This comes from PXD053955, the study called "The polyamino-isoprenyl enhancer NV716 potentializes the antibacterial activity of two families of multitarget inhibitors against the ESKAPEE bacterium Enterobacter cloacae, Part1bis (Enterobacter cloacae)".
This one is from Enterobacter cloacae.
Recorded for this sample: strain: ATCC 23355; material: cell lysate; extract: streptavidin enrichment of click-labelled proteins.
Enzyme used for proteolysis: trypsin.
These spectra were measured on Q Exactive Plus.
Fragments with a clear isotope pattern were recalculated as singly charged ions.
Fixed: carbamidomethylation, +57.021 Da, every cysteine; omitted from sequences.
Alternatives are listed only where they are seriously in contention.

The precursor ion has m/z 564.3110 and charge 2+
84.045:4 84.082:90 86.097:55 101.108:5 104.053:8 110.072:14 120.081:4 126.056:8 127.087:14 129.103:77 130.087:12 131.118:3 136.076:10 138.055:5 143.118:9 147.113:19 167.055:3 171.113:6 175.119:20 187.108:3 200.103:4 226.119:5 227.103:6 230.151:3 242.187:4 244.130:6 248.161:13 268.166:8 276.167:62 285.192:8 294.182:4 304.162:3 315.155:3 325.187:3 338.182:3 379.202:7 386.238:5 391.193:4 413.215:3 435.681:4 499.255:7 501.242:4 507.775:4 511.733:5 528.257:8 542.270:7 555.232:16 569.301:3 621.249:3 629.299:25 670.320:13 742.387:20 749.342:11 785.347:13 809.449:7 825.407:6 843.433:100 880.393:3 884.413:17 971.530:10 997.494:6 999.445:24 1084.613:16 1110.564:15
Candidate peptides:
#1 IK(+43.01)TLTHDTR (confidence 70%)
#2 (+43.01)-IKTLTHDTR (confidence 15%)
Localization is not certain.
Protein match: Glucosamine-6-phosphate deaminase (nagB, A0A7H8UJ96)
Position in protein: 159-167
Peak labels for the first candidate:
immonium L/I: 86.097
immonium H: 110.072
y1: 175.119
b2-NH3: 268.166
y2: 276.167
b2: 285.192
y5^2: 315.155
b3: 386.238
y3: 391.193
y7-H2O^2: 413.215
y8-NH3^2: 499.255
y8^2: 507.775
y4: 528.257
y5: 629.299
y6: 742.387
y7-H2O: 825.407
y7: 843.433
y8-NH3: 997.494